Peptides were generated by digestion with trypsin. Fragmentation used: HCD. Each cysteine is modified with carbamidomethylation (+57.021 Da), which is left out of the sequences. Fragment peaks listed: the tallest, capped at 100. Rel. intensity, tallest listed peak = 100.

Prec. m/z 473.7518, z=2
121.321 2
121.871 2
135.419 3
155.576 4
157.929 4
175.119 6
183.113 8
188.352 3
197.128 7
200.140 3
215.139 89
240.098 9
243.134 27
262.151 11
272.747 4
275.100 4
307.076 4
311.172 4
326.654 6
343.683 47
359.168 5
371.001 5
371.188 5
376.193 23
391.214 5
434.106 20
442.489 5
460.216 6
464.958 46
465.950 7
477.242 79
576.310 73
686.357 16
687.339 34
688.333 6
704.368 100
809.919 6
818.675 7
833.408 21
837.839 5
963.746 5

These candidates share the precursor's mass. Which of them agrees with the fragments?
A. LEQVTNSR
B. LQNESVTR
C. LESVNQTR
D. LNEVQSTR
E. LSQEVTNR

Answer: A, LEQVTNSR.

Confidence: very strong, 99%
Peak labels:
175.119  y1
215.139  a2
243.134  b2
262.151  y2
343.683  y6-H2O^2+
359.168  y3-NH3
376.193  y3
460.216  y4-NH3
477.242  y4
576.310  y5
686.357  y6-H2O
687.339  y6-NH3
704.368  y6
833.408  y7